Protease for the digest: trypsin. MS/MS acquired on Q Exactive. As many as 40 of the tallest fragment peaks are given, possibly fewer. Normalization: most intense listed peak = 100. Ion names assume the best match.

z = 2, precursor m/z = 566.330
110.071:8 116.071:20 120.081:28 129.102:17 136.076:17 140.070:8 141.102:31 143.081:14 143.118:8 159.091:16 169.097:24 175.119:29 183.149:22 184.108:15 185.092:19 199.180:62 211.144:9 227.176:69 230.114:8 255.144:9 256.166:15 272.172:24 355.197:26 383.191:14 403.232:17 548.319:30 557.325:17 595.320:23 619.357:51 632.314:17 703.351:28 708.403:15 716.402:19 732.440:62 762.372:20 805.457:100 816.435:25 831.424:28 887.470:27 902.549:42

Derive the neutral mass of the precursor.
It is 1130.645 Da, since (m/z − 1.00728) × 2 gives that value.

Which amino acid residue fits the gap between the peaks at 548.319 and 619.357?
Spacing 71.038 -> alanine (A), residue mass 71.037.

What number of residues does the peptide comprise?
10 amino acid residues.

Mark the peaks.
y1 +R: 175.12
y2 +P: 272.17
y4 +YI: 548.32
y5 +A: 619.36
y6 +L: 732.44
y8 +GI: 902.55
b2 +QT: 230.11
y2-NH3: 255.14
b4-NH3: 383.19
prec-H2O^2+: 557.33
imm Y: 136.08

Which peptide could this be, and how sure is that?
1) QTGILAYIPR, 99%

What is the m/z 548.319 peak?
m/z 548.319 corresponds to y4, i.e. the last 4 residues (YIPR), charge 1+.

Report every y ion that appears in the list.
y1, y2, y4, y5, y6 and y8.

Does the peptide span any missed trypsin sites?
No missed cleavages.

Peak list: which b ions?
b2.